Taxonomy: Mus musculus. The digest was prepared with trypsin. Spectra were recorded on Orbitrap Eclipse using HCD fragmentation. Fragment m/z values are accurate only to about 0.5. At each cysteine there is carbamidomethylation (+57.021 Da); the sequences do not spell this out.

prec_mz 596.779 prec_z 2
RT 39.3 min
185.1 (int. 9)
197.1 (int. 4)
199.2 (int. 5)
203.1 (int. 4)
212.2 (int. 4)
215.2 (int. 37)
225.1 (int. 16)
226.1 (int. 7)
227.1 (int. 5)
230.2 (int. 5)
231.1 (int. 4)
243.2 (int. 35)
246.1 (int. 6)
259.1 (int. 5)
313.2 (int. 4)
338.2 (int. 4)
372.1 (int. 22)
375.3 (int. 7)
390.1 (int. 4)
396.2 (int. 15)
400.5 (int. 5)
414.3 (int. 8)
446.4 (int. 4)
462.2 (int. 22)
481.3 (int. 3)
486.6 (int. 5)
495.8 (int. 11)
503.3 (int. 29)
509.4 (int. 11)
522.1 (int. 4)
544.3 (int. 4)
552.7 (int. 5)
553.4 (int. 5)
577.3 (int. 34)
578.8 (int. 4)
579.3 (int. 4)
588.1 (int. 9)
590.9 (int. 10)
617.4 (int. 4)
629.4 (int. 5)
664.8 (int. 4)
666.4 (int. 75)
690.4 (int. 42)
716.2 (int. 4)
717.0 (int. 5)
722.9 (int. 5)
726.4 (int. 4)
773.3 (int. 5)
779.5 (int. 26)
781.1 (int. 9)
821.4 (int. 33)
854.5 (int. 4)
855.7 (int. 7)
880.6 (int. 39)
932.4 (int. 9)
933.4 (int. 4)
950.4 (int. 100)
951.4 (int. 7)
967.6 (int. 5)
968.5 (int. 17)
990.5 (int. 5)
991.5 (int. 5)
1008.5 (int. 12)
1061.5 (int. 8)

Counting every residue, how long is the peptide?
Number of residues: 10.

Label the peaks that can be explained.
950.4,y8
690.4,y6
215.2,a2
243.2,b2
577.3,y5
821.4,y7
503.3,b4
462.2,y4
372.1,b3
225.1,b2-H2O
588.1,prec-H2O^2
932.4,y8-H2O
1061.5,y9-H2O
951.4,y8 isotope
375.3,y3

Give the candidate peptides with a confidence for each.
{"IEEMLDSAER": "99%"}